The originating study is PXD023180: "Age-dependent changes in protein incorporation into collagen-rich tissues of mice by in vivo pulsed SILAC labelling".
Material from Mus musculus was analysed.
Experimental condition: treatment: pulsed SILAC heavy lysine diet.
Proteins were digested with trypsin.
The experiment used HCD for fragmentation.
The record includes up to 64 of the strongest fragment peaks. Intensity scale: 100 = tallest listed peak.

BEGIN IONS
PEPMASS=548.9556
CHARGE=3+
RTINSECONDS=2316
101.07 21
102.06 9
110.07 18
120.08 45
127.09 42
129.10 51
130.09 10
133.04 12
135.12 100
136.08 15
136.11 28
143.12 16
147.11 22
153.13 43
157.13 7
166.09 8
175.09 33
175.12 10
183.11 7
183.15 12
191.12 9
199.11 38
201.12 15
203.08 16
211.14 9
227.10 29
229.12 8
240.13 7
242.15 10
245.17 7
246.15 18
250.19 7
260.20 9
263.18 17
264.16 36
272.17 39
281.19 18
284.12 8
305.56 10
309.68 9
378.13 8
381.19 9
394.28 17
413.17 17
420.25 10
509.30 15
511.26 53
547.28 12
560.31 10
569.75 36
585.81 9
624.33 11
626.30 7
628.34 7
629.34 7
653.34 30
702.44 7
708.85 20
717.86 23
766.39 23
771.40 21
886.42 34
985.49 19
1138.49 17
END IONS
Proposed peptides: {"IPEGEK[+6.0201]VDFDDIQK[+6.0201]": 0.99}
Modifications: a heavy SILAC label on K6 and a heavy SILAC label on K14 | Elemental formula: C60[13C]12H113N17O26 | Calculated mass: 1643.8445 Da | Mass error: +0.3 ppm | Explained intensity: 54% | Cleavages seen: 12 of 13 | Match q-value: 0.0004 | Organism: Mus musculus | Observed mass: 1643.845 Da | Order not fixed by the main ion series: G4-E5
Explained peaks:
- y1-H2O, 135.12
- y13 3+, 511.26
- imm F, 120.08
- y1, 153.13
- y2-NH3, 264.16
- y7, 886.42
- y11 2+, 653.34
- y1-NH3, 136.11
- y13 2+, 766.39
- y12 2+, 717.86
- imm Q, 101.07
- y6, 771.40
- y12-H2O 2+, 708.85
- y8, 985.49
- y2, 281.19
- y2-H2O, 263.18
- y3, 394.28
- int PEGE, 413.17
- y4, 509.30
- int PEGEK[+6.0201], 547.28
- a2, 183.15
- y5, 624.33
- y9 2+, 560.31
- int GEK[+6.0201]V, 420.25
- imm E, 102.06
- b2, 211.14
- int PEG, 284.12
- int DFD, 378.13
- b11 2+, 626.30